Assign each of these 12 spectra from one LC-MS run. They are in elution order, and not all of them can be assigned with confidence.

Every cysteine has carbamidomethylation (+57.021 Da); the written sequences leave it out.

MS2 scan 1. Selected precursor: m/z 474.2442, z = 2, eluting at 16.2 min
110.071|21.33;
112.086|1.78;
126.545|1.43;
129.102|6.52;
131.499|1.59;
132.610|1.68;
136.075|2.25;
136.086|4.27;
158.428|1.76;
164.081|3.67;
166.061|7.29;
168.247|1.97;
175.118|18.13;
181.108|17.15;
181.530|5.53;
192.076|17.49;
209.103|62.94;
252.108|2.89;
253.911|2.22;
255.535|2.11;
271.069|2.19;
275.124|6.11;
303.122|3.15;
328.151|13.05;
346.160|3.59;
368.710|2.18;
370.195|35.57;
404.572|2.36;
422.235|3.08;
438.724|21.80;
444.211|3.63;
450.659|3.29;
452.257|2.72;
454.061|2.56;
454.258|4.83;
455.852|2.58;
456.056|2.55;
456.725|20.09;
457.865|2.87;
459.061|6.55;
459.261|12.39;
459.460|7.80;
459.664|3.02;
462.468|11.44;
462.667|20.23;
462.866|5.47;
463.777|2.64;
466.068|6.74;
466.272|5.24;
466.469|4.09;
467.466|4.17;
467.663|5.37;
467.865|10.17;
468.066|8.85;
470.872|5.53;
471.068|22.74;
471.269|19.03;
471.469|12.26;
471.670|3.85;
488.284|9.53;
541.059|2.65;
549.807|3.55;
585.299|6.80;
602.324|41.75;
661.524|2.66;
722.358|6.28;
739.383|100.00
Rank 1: AHHNALER
ID confidence: confident
Theoretical neutral mass: 946.4733 Da
Protein: Protein max (MAX, P61244)
Residues: 26-33
Order not fixed by the main ion series: A5-E7
Ion assignments:
m/z 175.118: y1+
m/z 488.284: y4+
m/z 602.324: y5+
m/z 739.383: y6+
m/z 370.195: y6++
m/z 438.724: y7++
m/z 209.103: b2+
m/z 346.160: b3+
m/z 585.299: y5-NH3+
m/z 722.358: y6-NH3+
m/z 328.151: b3-H2O+
m/z 181.108: a2+
m/z 252.108: internal-HN
m/z 275.124: internal-HH
m/z 110.071: immonium H
m/z 112.086: immonium R-NH3

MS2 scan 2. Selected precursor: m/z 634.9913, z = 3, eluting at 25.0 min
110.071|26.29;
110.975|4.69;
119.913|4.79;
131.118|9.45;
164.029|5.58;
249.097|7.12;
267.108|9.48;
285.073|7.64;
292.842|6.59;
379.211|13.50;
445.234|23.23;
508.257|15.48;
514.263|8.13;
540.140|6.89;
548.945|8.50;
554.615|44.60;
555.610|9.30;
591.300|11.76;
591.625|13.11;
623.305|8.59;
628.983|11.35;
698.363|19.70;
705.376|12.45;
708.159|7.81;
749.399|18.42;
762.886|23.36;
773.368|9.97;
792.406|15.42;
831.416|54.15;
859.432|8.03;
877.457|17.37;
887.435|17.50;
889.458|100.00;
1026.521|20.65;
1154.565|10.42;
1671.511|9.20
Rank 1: LQHEAAVQHPSSIIGCR
ID confidence: confident
Theoretical neutral mass: 1901.9530 Da
Protein: Queuosine-tRNA galactosyltransferase (B3GNTL1, Q67FW5)
Residues: 110-126
Order not fixed by the main ion series: L1-Q2, A5-V7, S12-R17
Ion assignments:
m/z 705.376: y6+
m/z 792.406: y7+
m/z 889.458: y8+
m/z 445.234: y8++
m/z 1026.521: y9+
m/z 698.363: y13++
m/z 762.886: y14++
m/z 831.416: y15++
m/z 554.615: y15+++
m/z 379.211: b3+
m/z 508.257: b4+
m/z 749.399: b7+
m/z 877.457: b8+
m/z 267.108: internal-HE
m/z 110.071: immonium H

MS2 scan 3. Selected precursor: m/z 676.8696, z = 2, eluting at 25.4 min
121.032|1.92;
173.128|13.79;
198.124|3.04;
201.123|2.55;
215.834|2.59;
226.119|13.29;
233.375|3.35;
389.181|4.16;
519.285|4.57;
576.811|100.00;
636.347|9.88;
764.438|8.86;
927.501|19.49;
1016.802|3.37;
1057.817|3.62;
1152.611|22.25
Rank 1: TVPQYKYAAGVR
ID confidence: fairly confident
Theoretical neutral mass: 1351.7248 Da
Protein: Polyadenylate-binding protein 1 (PABPC1, P11940)
Residues: 507-518
Order not fixed by the main ion series: T1-V2, P3-Q4, Y7-R12
Ion assignments:
m/z 636.347: y6+
m/z 764.438: y7+
m/z 927.501: y8+
m/z 1152.611: y10+
m/z 576.811: y10++
m/z 201.123: b2+
m/z 173.128: a2+
m/z 198.124: internal-PQ-CO
m/z 226.119: internal-PQ
m/z 389.181: internal-PQY

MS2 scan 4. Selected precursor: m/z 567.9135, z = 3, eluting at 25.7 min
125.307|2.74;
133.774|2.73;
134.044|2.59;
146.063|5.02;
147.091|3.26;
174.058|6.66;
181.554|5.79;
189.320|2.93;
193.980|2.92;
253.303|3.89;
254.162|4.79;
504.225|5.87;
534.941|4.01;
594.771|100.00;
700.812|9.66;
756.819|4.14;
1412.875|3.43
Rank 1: [+42.0106]-MQPDPRPSGAGACCR
ID confidence: tentative
Ion assignments:
m/z 594.771: y11++
m/z 700.812: y13++
m/z 174.058: b1+
m/z 146.063: a1+
m/z 254.162: internal-PR

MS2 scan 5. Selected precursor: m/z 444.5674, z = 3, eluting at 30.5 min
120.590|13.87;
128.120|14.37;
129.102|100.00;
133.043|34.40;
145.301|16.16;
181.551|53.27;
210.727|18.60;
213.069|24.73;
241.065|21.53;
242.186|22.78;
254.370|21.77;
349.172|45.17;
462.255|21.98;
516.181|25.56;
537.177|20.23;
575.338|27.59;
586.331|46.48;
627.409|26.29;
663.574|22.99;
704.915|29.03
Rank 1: CPEEKLLLKDS
ID confidence: confident
Theoretical neutral mass: 1330.6803 Da
Protein: F-box/LRR-repeat protein 19 (FBXL19, Q6PCT2)
Residues: 684-694
Order not fixed by the main ion series: P2-E4, K5-L6, K9-S11
Ion assignments:
m/z 349.172: y3+
m/z 462.255: y4+
m/z 575.338: y5+
m/z 586.331: y10++
m/z 516.181: b4+
m/z 133.043: a1+

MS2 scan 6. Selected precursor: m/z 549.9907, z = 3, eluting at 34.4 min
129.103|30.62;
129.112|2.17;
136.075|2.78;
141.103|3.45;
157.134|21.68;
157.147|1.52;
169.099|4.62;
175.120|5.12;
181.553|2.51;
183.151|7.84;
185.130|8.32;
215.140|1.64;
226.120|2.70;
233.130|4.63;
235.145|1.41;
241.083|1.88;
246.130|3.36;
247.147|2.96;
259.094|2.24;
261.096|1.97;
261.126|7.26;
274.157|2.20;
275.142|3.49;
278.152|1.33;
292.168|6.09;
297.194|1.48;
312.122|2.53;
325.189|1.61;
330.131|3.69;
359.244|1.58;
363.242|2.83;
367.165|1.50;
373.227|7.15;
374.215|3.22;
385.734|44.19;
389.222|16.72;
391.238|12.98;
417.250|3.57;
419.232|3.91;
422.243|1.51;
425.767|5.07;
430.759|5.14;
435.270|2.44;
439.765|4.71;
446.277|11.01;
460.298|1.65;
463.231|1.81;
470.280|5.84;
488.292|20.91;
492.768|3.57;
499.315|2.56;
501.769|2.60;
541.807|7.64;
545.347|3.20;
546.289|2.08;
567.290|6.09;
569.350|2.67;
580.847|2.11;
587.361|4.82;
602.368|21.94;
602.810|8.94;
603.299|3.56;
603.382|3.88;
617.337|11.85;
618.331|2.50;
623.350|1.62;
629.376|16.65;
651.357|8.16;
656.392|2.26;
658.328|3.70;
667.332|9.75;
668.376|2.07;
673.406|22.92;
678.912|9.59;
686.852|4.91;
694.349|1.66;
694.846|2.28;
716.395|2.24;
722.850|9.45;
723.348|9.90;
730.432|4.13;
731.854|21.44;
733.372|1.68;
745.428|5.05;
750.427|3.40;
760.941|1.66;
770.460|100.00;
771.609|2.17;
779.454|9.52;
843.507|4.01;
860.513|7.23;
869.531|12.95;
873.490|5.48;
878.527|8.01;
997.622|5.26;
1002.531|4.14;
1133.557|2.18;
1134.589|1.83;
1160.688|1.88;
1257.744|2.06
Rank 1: KYVPYKVPAGVSLAR
ID confidence: confident
Theoretical neutral mass: 1646.9508 Da
Protein: Polypeptide N-acetylgalactosaminyltransferase 10 (GALNT10, Q86SR1)
Residues: 374-388
Order not fixed by the main ion series: K1-Y2, L13-A14
Ion assignments:
m/z 175.120: y1+
m/z 359.244: y3+
m/z 446.277: y4+
m/z 545.347: y5+
m/z 602.368: y6+
m/z 673.406: y7+
m/z 770.460: y8+
m/z 385.734: y8++
m/z 869.531: y9+
m/z 435.270: y9++
m/z 997.622: y10+
m/z 499.315: y10++
m/z 1160.688: y11+
m/z 580.847: y11++
m/z 1257.744: y12+
m/z 629.376: y12++
m/z 678.912: y13++
m/z 292.168: b2+
m/z 391.238: b3+
m/z 488.292: b4+
m/z 651.357: b5+
m/z 779.454: b6+
m/z 878.527: b7+
m/z 439.765: b7++
m/z 274.157: b2-H2O+
m/z 275.142: b2-NH3+
m/z 373.227: b3-H2O+
m/z 374.215: b3-NH3+
m/z 470.280: b4-H2O+
m/z 860.513: b7-H2O+
m/z 430.759: b7-H2O++
m/z 363.242: a3+
m/z 460.298: a4+
m/z 141.103: internal-PA-CO
m/z 169.099: internal-PA
m/z 226.120: internal-PAG
m/z 233.130: internal-PY-CO
m/z 261.126: internal-PY
m/z 325.189: internal-VPAG
m/z 389.222: internal-PYK
m/z 136.075: immonium Y
Likely co-fragmented peptide: ALEEAMEQKAELER, 3+, precursor 549.61. Ions: b2+ 185.130, y3+ 417.250, y6+ 745.428, y7+ 873.490, y8+ 1002.531

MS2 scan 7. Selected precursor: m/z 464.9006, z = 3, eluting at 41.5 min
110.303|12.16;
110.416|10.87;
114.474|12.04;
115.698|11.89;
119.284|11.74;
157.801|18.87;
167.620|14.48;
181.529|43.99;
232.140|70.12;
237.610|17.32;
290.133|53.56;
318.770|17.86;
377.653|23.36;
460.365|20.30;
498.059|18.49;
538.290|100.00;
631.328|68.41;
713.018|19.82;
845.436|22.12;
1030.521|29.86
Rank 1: MWIQVRTMDGR
ID confidence: fairly confident
Theoretical neutral mass: 1391.6802 Da
Protein: E3 ubiquitin-protein ligase UHRF1 (UHRF1, Q96T88)
Residues: 1-11
Order not fixed by the main ion series: I3-R6, T7-D9, G10-R11
Ion assignments:
m/z 232.140: y2+
m/z 290.133: y5++
m/z 538.290: y9++
m/z 631.328: y10++

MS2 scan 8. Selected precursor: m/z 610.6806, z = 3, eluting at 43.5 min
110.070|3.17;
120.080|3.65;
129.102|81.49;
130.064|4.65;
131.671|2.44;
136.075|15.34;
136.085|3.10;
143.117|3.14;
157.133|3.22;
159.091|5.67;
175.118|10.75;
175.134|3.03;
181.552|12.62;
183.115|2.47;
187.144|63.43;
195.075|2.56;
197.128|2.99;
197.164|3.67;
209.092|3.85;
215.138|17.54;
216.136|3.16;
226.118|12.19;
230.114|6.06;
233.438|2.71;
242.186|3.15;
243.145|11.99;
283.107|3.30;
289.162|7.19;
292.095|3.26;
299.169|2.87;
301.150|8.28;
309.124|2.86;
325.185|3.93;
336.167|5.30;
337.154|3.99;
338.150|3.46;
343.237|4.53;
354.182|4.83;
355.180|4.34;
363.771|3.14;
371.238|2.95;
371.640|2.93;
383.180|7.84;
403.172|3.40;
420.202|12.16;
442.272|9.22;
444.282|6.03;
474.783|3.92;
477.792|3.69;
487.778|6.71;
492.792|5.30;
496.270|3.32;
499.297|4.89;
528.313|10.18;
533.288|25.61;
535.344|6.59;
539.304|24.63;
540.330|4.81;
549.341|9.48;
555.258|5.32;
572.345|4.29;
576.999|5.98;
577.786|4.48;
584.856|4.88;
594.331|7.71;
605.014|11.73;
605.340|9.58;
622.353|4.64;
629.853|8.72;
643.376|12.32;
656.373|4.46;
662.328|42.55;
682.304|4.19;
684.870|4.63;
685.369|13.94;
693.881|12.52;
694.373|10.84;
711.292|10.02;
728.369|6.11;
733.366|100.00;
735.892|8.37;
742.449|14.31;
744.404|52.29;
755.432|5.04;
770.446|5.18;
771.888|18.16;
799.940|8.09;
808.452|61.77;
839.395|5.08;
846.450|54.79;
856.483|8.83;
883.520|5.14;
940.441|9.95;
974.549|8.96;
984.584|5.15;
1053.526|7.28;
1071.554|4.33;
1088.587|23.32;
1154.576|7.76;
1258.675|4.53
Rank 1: TLKTQAVNKLAEIMNR
ID confidence: confident
Theoretical neutral mass: 1829.0193 Da
Order not fixed by the main ion series: none
Ion assignments:
m/z 175.118: y1+
m/z 289.162: y2+
m/z 420.202: y3+
m/z 533.288: y4+
m/z 662.328: y5+
m/z 733.366: y6+
m/z 846.450: y7+
m/z 974.549: y8+
m/z 487.778: y8++
m/z 1088.587: y9+
m/z 594.331: y10++
m/z 629.853: y11++
m/z 693.881: y12++
m/z 744.404: y13++
m/z 808.452: y14++
m/z 539.304: y14+++
m/z 576.999: y15+++
m/z 215.138: b2+
m/z 343.237: b3+
m/z 444.282: b4+
m/z 572.345: b5+
m/z 643.376: b6+
m/z 742.449: b7+
m/z 856.483: b8+
m/z 984.584: b9+
m/z 492.792: b9++
m/z 549.341: b10++
m/z 584.856: b11++
m/z 403.172: y3-NH3+
m/z 1071.554: y9-NH3+
m/z 684.870: y12-H2O++
m/z 685.369: y12-NH3++
m/z 735.892: y13-NH3++
m/z 799.940: y14-NH3++
m/z 197.128: b2-H2O+
m/z 540.330: b10-H2O++
m/z 187.144: a2+
m/z 230.114: internal-TQ
m/z 242.186: internal-LK
m/z 243.145: internal-NK
m/z 299.169: internal-QAV
m/z 301.150: internal-TQA

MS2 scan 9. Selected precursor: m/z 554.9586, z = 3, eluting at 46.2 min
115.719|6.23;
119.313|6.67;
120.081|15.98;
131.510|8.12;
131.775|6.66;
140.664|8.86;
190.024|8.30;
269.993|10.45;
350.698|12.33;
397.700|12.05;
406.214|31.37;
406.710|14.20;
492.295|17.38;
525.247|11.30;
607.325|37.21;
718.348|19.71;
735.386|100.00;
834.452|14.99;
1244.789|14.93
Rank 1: M[+15.9949]PKVQQTVQDLFGR
ID confidence: fairly confident
Theoretical neutral mass: 1661.8559 Da
Protein: Stress-70 protein, mitochondrial (HSPA9, P38646)
Residues: 392-405
Order not fixed by the main ion series: M1-T7, L11-R14
Ion assignments:
m/z 492.295: y4+
m/z 607.325: y5+
m/z 735.386: y6+
m/z 834.452: y7+
m/z 718.348: y6-NH3+
m/z 406.214: b7-H2O++
m/z 406.710: b7-NH3++
m/z 120.081: immonium F

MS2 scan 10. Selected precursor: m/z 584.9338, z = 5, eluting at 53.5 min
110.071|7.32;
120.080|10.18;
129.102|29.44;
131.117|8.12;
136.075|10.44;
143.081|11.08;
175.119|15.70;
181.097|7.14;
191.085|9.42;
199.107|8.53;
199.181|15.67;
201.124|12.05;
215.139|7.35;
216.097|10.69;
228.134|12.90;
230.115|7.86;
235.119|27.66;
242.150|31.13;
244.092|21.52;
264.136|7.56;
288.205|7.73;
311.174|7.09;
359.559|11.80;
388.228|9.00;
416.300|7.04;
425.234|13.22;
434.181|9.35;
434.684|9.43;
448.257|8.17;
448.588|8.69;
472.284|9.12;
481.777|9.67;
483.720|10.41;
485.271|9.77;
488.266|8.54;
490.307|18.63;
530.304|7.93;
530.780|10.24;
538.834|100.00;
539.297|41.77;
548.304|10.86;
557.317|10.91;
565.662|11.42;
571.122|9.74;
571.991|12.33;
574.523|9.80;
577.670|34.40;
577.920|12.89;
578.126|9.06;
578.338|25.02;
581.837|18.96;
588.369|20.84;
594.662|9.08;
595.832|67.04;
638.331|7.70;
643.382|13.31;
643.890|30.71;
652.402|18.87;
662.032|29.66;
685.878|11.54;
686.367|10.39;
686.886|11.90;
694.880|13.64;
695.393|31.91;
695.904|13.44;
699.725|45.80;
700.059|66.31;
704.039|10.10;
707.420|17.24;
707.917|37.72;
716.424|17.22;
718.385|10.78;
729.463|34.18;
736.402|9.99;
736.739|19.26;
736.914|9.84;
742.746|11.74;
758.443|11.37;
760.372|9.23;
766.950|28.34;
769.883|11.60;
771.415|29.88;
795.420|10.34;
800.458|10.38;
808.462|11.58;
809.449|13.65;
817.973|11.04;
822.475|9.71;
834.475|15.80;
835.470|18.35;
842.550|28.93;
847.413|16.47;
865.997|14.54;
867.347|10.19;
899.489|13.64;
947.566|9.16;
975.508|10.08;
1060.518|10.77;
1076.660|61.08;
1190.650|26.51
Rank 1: NELKIHNIDIPTTQQVPHIEALLKR
ID confidence: confident
Theoretical neutral mass: 2919.6294 Da
Protein: Structural maintenance of chromosomes flexible hinge domain-containing protein 1 (SMCHD1, A6NHR9)
Residues: 1670-1694
Order not fixed by the main ion series: N1-E2, L3-K4, I5-N7, P11-T12, E20-L22, L23-K24
Ion assignments:
m/z 175.119: y1+
m/z 416.300: y3+
m/z 729.463: y6+
m/z 842.550: y7+
m/z 490.307: y8++
m/z 1076.660: y9+
m/z 538.834: y9++
m/z 359.559: y9+++
m/z 588.369: y10++
m/z 652.402: y11++
m/z 716.424: y12++
m/z 766.950: y13++
m/z 865.997: y15++
m/z 577.670: y15+++
m/z 244.092: b2+
m/z 485.271: b4+
m/z 425.234: b7++
m/z 481.777: b8++
m/z 539.297: b9++
m/z 1190.650: b10+
m/z 595.832: b10++
m/z 694.880: b12++
m/z 643.890: y11-NH3++
m/z 707.420: y12-H2O++
m/z 707.917: y12-NH3++
m/z 758.443: y13-NH3++
m/z 808.462: y14-H2O++
m/z 718.385: b6-NH3+
m/z 530.780: b9-NH3++
m/z 685.878: b12-H2O++
m/z 686.367: b12-NH3++
m/z 736.402: b13-H2O++
m/z 216.097: a2+
m/z 181.097: internal-PT-H2O
m/z 199.107: internal-PT
m/z 228.134: internal-NI
m/z 230.115: internal-TQ
m/z 235.119: internal-PH
m/z 110.071: immonium H

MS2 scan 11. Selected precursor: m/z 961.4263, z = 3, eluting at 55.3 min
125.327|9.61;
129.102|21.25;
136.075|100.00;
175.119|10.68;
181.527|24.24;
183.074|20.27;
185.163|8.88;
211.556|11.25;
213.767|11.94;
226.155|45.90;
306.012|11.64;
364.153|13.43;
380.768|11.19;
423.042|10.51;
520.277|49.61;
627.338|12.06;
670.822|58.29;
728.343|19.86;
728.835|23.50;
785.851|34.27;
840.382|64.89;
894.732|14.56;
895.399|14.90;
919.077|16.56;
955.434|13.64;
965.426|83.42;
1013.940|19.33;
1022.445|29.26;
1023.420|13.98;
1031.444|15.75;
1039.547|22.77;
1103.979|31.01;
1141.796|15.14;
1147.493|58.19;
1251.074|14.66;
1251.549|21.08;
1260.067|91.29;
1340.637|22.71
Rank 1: [+42.0106]-SAYPKSYNPFDDDGEDEGARPAPWR
ID confidence: fairly confident
Theoretical neutral mass: 2881.2580 Da
Protein: Synaptosomal-associated protein 29 (SNAP29, O95721)
Residues: 2-26
Order not fixed by the main ion series: S1-A2, P4-K5, P9-D11, G14-D16, E17-W24
Ion assignments:
m/z 175.119: y1+
m/z 1039.547: y9+
m/z 520.277: y9++
m/z 1340.637: y12+
m/z 670.822: y12++
m/z 728.343: y13++
m/z 785.851: y14++
m/z 965.426: y17++
m/z 1022.445: y18++
m/z 1103.979: y19++
m/z 1147.493: y20++
m/z 1260.067: y22++
m/z 840.382: y22+++
m/z 894.732: y23+++
m/z 364.153: b3+
m/z 1013.940: y18-NH3++
m/z 1251.074: y22-H2O++
m/z 1251.549: y22-NH3++
m/z 183.074: b2-H2O+
m/z 955.434: parent-H2O+++
m/z 226.155: internal-PK
m/z 136.075: immonium Y

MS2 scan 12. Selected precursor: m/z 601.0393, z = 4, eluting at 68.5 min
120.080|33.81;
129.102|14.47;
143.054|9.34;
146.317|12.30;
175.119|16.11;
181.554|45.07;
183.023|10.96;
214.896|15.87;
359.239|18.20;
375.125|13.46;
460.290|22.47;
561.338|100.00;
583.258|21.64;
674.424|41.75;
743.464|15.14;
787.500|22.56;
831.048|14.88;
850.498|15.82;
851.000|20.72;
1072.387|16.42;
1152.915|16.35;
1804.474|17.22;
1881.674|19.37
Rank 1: LGSHTMDFFEMCASLITTLAR
ID confidence: fairly confident
Theoretical neutral mass: 2400.1276 Da
Protein: 5'-AMP-activated protein kinase catalytic subunit alpha-2 (PRKAA2, P54646)
Residues: 532-552
Order not fixed by the main ion series: L1-E10, M11-S14, L19-A20
Ion assignments:
m/z 175.119: y1+
m/z 359.239: y3+
m/z 460.290: y4+
m/z 561.338: y5+
m/z 674.424: y6+
m/z 787.500: y7+
m/z 583.258: b10++
m/z 120.080: immonium F

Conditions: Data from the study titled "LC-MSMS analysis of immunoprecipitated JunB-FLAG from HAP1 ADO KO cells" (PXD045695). Source organism: Homo sapiens. The study asks whether N-terminal cysteine proteins are acetylated by NatA or oxidised by the oxygen-sensing enzyme ADO. Here, FLAG-tagged JunB was immunoprecipitated from ADO knockout HAP1 cells treated with control siRNA or siRNA against NAA10 or NAA20, with two biological replicates each. The JunB N-terminal acetylation status was then determined by LC-MS/MS. Conditions of this sample: strain: HAP1; material: cells; genotype: ADO knockout, transfected with JUNB-FLAG plasmid; health: chronic myelogenous leukemia derived cell line; treatment: non-targeting control siRNA; dose: 25 nM siRNA; medium: IMDM; extract: JUNB-FLAG immunoprecipitation (Flag-Trap), Arg-C digest. Instrument: Orbitrap Eclipse (fragmentation by HCD).